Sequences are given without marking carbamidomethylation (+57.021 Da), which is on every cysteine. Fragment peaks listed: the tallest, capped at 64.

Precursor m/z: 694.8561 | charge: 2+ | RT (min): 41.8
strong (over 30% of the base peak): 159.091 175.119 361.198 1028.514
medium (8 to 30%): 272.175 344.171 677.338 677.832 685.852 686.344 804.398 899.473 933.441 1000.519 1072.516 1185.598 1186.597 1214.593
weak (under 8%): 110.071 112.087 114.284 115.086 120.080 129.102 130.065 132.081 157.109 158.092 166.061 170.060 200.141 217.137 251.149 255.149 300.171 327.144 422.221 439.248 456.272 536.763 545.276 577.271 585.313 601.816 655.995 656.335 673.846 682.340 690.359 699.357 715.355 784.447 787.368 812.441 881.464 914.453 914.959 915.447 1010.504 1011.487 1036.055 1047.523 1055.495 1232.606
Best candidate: WIRENISEWR (confidence 99%)
Mods: none | Monoisotopic mass: 1387.6997 Da | Share of listed intensity explained: 81% | Bond coverage: 9 of 9
Labelled peaks: 112.087 imm R-NH3, 157.109 y1-H2O, 158.092 y1-NH3, 159.091 imm W, 175.119 y1, 272.175 a2, 300.171 b2, 344.171 y2-NH3, 361.198 y2, 439.248 b3-NH3, 456.272 b3, 536.763 y8-NH3++, 545.276 y8++, 577.271 y4, 585.313 b4, 601.816 y9++, 685.852 prec-H2O++, 686.344 prec-NH3++, 690.359 y5, 699.357 b5, 784.447 a6, 787.368 y6-NH3, 804.398 y6, 812.441 b6, 881.464 b7-H2O, 899.473 b7, 933.441 y7, 1000.519 a8, 1010.504 b8-H2O, 1011.487 b8-NH3, 1028.514 b8, 1072.516 y8-NH3, 1185.598 y9-NH3, 1186.597 a9, 1214.593 b9

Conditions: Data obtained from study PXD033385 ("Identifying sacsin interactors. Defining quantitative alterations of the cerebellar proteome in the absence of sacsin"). Species listed for the study: Homo sapiens and Mus musculus. Digestion was done with trypsin. Ions fragmented via HCD.